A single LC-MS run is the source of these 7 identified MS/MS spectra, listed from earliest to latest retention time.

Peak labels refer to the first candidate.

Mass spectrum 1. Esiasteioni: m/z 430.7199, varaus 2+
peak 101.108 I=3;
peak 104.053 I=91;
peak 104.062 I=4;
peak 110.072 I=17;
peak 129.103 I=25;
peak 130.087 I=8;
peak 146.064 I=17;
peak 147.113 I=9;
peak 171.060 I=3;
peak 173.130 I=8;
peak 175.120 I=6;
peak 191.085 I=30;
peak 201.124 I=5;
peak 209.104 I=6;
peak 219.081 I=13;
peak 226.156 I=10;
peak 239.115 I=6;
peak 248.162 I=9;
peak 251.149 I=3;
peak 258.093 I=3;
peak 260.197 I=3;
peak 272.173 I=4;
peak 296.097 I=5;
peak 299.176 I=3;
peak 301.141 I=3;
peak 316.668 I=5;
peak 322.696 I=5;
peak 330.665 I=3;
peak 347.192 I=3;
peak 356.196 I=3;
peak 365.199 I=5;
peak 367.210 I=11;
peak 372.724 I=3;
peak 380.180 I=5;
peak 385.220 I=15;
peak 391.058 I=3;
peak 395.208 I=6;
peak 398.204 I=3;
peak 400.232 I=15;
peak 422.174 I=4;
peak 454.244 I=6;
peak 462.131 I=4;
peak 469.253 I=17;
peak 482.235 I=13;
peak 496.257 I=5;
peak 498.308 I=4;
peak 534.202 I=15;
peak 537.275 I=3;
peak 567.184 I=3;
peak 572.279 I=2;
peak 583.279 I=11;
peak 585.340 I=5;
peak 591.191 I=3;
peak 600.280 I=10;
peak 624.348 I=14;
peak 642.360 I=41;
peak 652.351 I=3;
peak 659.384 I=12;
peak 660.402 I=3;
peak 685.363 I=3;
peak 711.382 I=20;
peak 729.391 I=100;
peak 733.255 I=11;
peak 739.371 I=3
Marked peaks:
147.113  y1
248.162  y2
385.220  y3
498.308  y4
585.340  y5
642.360  y6
729.391  y7
365.199  y7(2+)
219.081  b2
129.103  y1-18
130.087  y1-17
367.210  y3-18
624.348  y6-18
711.382  y7-18
356.196  y7-18(2+)
258.093  b3-18
191.085  a2
173.130  int SL-28
201.124  int SL
239.115  int HT
251.149  int LH
395.208  int GSLH
101.108  imm K
104.053  imm M
110.072  imm H
Candidate sequences:
* MSGSLHTK [0.99]
Calculated monoisotopic mass: 859.4222 Da

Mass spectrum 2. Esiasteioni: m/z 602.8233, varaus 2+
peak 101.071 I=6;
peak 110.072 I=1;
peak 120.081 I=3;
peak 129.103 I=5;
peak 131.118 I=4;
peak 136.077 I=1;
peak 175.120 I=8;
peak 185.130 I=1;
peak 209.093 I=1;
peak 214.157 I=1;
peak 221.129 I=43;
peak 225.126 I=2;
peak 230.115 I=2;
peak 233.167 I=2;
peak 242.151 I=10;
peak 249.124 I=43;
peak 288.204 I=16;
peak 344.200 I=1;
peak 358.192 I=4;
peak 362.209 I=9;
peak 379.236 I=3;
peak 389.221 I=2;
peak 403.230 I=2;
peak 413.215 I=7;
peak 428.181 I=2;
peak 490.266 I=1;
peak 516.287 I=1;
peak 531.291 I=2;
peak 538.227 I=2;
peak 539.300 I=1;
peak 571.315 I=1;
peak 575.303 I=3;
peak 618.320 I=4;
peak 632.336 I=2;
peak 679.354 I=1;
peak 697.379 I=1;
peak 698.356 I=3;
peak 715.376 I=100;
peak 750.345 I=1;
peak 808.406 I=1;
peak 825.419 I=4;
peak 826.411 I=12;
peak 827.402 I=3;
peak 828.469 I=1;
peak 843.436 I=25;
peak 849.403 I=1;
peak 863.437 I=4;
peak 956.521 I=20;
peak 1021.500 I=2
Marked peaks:
175.120  y1
288.204  y2
403.230  y3
531.291  y4
618.320  y5
715.376  y6
358.192  y6(2+)
843.436  y7
956.521  y8
249.124  b2
362.209  b3
490.266  b4
698.356  y6-17
825.419  y7-18
826.411  y7-17
413.215  y7-18(2+)
344.200  b3-18
221.129  a2
214.157  int IQ-28
242.151  int IQ
389.221  int FIQ
428.181  int PSQD
101.071  imm Q
120.081  imm F
Candidate sequences:
* TFIQPSQDLR [0.99]
Calculated monoisotopic mass: 1203.6248 Da

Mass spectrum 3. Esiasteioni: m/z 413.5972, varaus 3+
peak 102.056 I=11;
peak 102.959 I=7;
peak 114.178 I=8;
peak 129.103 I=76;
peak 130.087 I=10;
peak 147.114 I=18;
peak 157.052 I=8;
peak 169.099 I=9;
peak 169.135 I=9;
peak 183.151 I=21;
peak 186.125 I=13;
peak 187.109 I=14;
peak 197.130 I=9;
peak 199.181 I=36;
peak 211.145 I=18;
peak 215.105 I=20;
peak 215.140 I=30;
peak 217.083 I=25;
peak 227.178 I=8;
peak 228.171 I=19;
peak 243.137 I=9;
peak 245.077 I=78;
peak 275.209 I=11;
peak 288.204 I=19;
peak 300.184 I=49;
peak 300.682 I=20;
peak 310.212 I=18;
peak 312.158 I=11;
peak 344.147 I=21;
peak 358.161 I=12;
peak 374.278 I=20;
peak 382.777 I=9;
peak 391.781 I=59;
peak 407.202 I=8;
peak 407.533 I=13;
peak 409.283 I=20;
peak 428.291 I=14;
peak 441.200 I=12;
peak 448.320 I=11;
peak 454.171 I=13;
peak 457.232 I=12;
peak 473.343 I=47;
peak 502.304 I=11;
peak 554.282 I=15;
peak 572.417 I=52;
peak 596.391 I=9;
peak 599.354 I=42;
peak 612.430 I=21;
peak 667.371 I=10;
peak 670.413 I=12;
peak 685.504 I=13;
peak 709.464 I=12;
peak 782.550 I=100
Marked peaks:
147.114  y1
275.209  y2
374.278  y3
473.343  y4
572.417  y5
685.504  y6
782.550  y7
391.781  y7(2+)
448.320  y8(2+)
215.105  b2
344.147  b3
457.232  b4
554.282  b5
667.371  b6
129.103  y1-18
130.087  y1-17
187.109  a2
310.212  int PLV
358.161  int DEL
409.283  int PLVV
102.056  imm E
Candidate sequences:
* VDELPLVVVKK [0.99]
Calculated monoisotopic mass: 1237.7646 Da

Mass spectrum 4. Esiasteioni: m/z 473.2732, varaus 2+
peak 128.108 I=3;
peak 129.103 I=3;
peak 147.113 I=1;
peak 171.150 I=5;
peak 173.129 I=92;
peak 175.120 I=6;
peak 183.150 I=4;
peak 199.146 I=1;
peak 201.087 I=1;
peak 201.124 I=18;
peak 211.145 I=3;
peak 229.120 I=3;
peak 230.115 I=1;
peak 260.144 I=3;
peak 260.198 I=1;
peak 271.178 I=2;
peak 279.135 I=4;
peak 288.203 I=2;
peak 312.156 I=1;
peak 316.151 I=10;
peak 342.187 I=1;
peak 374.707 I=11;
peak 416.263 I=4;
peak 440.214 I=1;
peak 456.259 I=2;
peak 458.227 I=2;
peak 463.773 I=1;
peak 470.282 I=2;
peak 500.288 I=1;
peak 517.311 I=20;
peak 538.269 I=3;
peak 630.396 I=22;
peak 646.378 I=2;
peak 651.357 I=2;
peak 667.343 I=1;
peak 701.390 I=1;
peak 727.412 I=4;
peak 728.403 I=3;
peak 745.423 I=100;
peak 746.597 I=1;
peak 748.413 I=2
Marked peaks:
175.120  y1
288.203  y2
416.263  y3
517.311  y4
630.396  y5
745.423  y6
201.124  b2
316.151  b3
271.178  y2-17
500.288  y4-17
727.412  y6-18
728.403  y6-17
173.129  a2
229.120  int ID
230.115  int TQ
458.227  int DLTQ
Candidate sequences:
* SIDLTQIR [0.99]
Calculated monoisotopic mass: 944.5291 Da

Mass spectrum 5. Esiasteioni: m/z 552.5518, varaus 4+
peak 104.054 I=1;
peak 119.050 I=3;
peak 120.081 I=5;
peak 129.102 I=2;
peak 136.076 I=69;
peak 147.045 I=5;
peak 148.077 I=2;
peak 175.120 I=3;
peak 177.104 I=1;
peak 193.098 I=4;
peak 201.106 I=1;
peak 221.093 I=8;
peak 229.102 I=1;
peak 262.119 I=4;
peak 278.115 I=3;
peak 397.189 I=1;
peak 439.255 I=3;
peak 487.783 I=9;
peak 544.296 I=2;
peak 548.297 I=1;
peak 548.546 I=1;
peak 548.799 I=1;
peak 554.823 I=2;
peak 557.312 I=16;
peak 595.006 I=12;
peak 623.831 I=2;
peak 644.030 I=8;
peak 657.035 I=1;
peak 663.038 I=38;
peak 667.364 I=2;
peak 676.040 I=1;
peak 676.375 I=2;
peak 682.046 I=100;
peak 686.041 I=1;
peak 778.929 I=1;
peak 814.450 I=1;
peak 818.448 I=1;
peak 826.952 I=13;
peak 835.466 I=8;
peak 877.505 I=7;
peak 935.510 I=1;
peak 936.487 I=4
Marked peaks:
175.120  y1
936.487  y8
623.831  y11(2+)
835.466  y15(2+)
557.312  y15(3+)
595.006  y16(3+)
644.030  y17(3+)
663.038  y18(3+)
682.046  y19(3+)
221.093  b2
278.115  b3
826.952  y15-17(2+)
676.375  b13-17(2+)
193.098  a2
548.297  prec-17(4+)
262.119  int GGF
120.081  imm F
136.076  imm Y
548.546  prec-17(4+) iso1
548.799  prec-17(4+) iso2
Candidate sequences:
* YGGFIPGIRPGRPTAEYISR [0.90]
Calculated monoisotopic mass: 2206.1647 Da

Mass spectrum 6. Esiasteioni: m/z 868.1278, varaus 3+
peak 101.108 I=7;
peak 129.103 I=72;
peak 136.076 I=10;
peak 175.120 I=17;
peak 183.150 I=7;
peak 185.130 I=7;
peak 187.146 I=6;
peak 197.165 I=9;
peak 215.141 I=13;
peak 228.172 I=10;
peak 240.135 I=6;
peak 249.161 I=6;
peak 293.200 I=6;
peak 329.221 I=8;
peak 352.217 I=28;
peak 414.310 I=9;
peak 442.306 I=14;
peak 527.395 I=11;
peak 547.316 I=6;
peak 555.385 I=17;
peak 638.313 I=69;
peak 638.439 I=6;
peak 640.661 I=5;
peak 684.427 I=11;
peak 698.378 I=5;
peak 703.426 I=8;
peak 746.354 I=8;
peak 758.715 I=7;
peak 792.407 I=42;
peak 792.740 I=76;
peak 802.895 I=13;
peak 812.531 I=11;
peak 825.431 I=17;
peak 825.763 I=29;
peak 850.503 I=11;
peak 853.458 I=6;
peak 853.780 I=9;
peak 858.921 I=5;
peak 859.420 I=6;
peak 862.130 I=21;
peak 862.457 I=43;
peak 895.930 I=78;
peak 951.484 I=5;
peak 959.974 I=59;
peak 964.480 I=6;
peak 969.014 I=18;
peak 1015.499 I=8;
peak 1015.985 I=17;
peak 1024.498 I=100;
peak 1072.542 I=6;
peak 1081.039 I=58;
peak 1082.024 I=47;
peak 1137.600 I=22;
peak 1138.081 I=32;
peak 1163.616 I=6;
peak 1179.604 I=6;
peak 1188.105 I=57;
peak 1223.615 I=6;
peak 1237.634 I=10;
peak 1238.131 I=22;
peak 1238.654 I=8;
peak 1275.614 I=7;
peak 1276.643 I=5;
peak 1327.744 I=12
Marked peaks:
175.120  y1
547.316  y5
703.426  y6
352.217  y6(2+)
1275.614  y10
638.313  y10(2+)
746.354  y12(2+)
802.895  y13(2+)
895.930  y15(2+)
959.974  y16(2+)
1024.498  y17(2+)
1081.039  y18(2+)
1188.105  y20(2+)
792.407  y20(3+)
1237.634  y21(2+)
825.431  y21(3+)
228.172  b2
329.221  b3
442.306  b4
555.385  b5
684.427  b6
812.531  b7
1327.744  b12
964.480  y8-17
1015.499  y17-18(2+)
1015.985  y17-17(2+)
1072.542  y18-17(2+)
1179.604  y20-17(2+)
101.108  a1
414.310  a4
527.395  a5
862.130  prec-18(3+)
862.457  prec-17(3+)
187.146  int TL-28
215.141  int TL
136.076  imm Y
792.740  y20(3+) iso1
825.763  y21(3+) iso1
1238.131  y21(2+) iso1
Candidate sequences:
* KVTLIEKGELTDYMYDRLTASR [0.99]
Calculated monoisotopic mass: 2601.3472 Da

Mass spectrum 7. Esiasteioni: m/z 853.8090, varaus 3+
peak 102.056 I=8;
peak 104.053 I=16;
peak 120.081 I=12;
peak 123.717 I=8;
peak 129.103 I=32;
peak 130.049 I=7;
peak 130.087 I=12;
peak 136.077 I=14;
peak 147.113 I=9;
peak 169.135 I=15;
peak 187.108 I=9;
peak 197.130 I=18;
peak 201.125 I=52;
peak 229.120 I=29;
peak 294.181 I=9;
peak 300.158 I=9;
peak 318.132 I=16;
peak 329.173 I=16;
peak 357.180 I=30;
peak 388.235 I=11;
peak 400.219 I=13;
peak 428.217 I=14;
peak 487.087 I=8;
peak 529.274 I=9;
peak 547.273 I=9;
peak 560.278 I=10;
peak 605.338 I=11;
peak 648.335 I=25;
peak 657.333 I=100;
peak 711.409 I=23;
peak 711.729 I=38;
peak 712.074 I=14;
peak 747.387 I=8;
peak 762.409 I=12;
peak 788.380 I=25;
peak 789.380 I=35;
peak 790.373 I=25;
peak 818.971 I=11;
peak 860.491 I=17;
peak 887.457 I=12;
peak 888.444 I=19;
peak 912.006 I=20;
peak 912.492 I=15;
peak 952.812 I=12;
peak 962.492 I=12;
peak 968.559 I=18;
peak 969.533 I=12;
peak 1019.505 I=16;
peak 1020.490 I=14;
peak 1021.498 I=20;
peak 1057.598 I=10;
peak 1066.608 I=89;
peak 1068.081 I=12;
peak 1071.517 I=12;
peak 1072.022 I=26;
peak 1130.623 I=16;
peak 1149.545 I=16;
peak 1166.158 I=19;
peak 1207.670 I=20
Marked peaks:
147.113  y1
648.335  y8
860.491  y10
818.971  y17(2+)
912.006  y19(2+)
1066.608  y22(2+)
1166.158  y25(2+)
229.120  b2
300.158  b3
357.180  b4
428.217  b5
129.103  y1-18
130.087  y1-17
187.108  y2-17
560.278  y7-17
1057.598  y22-18(2+)
201.125  a2
104.053  imm M
Candidate sequences:
* DIAGAPVIADLGKMPHLLVAGATGSGK [0.90]
Calculated monoisotopic mass: 2558.3890 Da; Source protein: DNA segregation ATPase FtsK/SpoIIIE, S-DNA-T family (SAMN02745219_00374, A0A1M6BB59)

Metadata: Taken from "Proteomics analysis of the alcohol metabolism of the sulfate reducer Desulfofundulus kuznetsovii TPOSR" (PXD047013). Sample from Desulfofundulus sp. TPOSR. The study asks which enzymes a newly isolated thermophilic sulfate reducer uses to oxidise methanol, since its methyl transferase operon is incomplete. Cells were grown with sulfate and methanol, ethanol or lactate as electron donor, in medium with or without cobalt and vitamin B12, and whole-cell proteomes were compared by label-free quantification. Conditions of this sample: strain: TPOSR (DSM 110707); genome: GCF_011393055.1; material: cells; treatment: lactate (20 mM) as electron donor; time: mid-exponential phase. enzyme=trypsin. MS2 spectra: HCD, acquired on Orbitrap Exploris 480.